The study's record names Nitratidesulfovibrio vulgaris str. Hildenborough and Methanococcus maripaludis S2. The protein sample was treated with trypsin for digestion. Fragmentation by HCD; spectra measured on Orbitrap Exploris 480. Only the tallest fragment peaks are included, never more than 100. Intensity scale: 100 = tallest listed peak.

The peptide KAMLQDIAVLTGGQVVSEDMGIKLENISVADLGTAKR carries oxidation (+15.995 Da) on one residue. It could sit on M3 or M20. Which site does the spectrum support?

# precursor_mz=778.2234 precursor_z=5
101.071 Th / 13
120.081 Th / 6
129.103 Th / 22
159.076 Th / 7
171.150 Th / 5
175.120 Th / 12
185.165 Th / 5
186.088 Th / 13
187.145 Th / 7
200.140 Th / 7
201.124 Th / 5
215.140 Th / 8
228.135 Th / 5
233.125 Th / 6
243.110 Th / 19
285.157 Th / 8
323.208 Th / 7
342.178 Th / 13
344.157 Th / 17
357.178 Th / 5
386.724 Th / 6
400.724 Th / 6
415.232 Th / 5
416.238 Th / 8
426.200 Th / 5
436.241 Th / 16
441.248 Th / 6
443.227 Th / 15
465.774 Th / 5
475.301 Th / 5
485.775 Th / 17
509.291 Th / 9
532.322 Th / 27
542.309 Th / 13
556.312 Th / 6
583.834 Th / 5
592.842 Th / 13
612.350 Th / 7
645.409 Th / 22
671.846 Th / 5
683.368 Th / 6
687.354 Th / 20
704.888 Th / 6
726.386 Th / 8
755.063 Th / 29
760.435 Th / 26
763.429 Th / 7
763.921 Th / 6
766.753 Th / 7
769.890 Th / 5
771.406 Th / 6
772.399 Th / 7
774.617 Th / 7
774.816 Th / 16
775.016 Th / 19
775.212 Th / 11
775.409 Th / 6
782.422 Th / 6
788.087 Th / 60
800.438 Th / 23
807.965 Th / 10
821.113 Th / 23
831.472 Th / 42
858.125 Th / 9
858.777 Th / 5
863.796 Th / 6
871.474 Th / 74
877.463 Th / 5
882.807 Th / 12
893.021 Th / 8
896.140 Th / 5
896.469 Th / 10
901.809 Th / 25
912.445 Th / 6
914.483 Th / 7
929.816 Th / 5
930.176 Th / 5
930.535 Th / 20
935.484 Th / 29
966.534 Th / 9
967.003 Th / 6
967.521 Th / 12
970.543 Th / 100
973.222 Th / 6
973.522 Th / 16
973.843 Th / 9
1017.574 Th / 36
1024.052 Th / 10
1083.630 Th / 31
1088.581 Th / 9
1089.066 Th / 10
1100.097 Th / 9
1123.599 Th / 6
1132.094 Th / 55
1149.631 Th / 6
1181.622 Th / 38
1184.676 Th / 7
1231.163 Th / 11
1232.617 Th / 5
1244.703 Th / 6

Checked against y22^3 at 788.087, b8 at 871.474 and b9 at 970.543: M20 fits, no fit for M3. So it is M20: KAMLQDIAVLTGGQVVSEDM(+15.99)GIKLENISVADLGTAKR.

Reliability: 99%
Labelled peaks: 175.120 [y1]; 475.301 [y4]; 532.322 [y5]; 645.409 [y6]; 323.208 [y6^2]; 760.435 [y7]; 831.472 [y8]; 416.238 [y8^2]; 930.535 [y9]; 465.774 [y9^2]; 1017.574 [y10]; 509.291 [y10^2]; 1244.703 [y12]; 807.965 [y15^2]; 893.021 [y17^2]; 966.534 [y18^2]; 1024.052 [y19^2]; 1088.581 [y20^2]; 1132.094 [y21^2]; 755.063 [y21^3]; 1181.622 [y22^2]; 788.087 [y22^3]; 1231.163 [y23^2]; 821.113 [y23^3]; 863.796 [y24^3]; 882.807 [y25^3]; 901.809 [y26^3]; 935.484 [y27^3]; 200.140 [b2]; 687.354 [b6]; 800.438 [b7]; 400.724 [b7^2]; 871.474 [b8]; 436.241 [b8^2]; 970.543 [b9]; 485.775 [b9^2]; 1083.630 [b10]; 1184.676 [b11]; 592.842 [b11^2]; 763.429 [b15^2]; 1100.097 [y21-64^2]; 1149.631 [y22-64^2]; 782.422 [b7-18]; 583.834 [b11-18^2]; 612.350 [b12-18^2]; 704.888 [b14-18^2]; 774.617 [precursor-18^5]; 774.816 [precursor-17^5]; 159.076 [internal-TG]; 186.088 [internal-GQ]; 187.145 [internal-LT-28]; 201.124 [internal-IS]; 215.140 [internal-LT]; 228.135 [internal-QV]; 243.110 [internal-GGQ]; 285.157 [internal-GQV]; 342.178 [internal-GGQV]; 344.157 [internal-TGGQ]; 357.178 [internal-LQD]; 101.071 [Q immonium]; 775.016 [precursor-17^5 M+1]; 775.212 [precursor-17^5 M+2]; 775.409 [precursor-17^5 M+3]